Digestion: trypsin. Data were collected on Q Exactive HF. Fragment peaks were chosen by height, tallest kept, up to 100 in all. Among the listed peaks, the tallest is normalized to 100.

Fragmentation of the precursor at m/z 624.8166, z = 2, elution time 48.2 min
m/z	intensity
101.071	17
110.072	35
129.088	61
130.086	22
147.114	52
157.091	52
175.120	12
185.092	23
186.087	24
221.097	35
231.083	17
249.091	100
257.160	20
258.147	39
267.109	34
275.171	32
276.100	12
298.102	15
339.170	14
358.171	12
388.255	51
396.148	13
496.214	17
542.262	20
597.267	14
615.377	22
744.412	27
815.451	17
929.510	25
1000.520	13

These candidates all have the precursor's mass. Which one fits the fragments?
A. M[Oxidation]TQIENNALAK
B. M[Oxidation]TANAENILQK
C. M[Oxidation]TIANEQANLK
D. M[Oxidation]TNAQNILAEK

Answer: B

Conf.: near certain, 99%
Peak annotations: 101.071 = immonium Q, 130.086 = y1-NH3, 147.114 = y1, 185.092 = b2-CH4SO, 186.087 = int. AN, 221.097 = a2, 231.083 = b2-H2O, 249.091 = b2, 257.160 = y2-H2O, 258.147 = y2-NH3, 275.171 = y2, 358.171 = int. TANA, 388.255 = y3, 615.377 = y5, 744.412 = y6, 815.451 = y7, 929.510 = y8